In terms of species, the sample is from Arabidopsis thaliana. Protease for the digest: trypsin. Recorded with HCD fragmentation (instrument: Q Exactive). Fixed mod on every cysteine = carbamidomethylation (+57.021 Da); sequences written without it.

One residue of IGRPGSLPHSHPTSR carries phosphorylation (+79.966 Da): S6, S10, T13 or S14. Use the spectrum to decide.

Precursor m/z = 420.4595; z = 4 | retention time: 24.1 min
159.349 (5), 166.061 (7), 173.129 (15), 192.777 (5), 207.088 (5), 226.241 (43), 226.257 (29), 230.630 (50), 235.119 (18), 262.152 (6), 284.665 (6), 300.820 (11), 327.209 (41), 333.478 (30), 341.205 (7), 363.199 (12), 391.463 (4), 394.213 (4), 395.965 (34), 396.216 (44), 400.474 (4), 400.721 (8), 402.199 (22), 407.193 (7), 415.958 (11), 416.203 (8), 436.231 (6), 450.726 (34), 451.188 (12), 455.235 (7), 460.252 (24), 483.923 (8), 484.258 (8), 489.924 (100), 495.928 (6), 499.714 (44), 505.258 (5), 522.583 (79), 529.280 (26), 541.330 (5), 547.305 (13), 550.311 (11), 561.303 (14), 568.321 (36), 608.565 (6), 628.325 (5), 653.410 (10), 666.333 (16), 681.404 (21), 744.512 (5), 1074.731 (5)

y4++ at 230.630, y3+ at 363.199 and y4+ at 460.252 can be matched with the modification on S10, but not with it on T13. Checked against y8+++ at 333.478, y8++ at 499.714 and b6+ at 568.321: S10 fits, no fit for S6. For y4++ at 230.630, y3+ at 363.199 and y4+ at 460.252, S10 gives a match and placement on S14 gives none. Modified at S10: IGRPGSLPHS(+79.97)HPTSR.

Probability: 99%
Peaks accounted for: y2+ at 262.152; y3+ at 363.199; y4+ at 460.252; y4++ at 230.630; y7++ at 451.188; y8++ at 499.714; y8+++ at 333.478; y14+++ at 522.583; b6+ at 568.321; b6++ at 284.665; b7+ at 681.404; b7++ at 341.205; b11+++ at 407.193; y6-H3PO4+ at 666.333; y7-H3PO4++ at 402.199; y8-H3PO4++ at 450.726; b6-H2O+ at 550.311; b11-H3PO4++ at 561.303; a7+ at 653.410; precursor-H3PO4++++ at 395.965; precursor-H2O++++ at 415.958; precursor-NH3++++ at 416.203; int. PH at 235.119; precursor-H3PO4++++ isotope at 396.216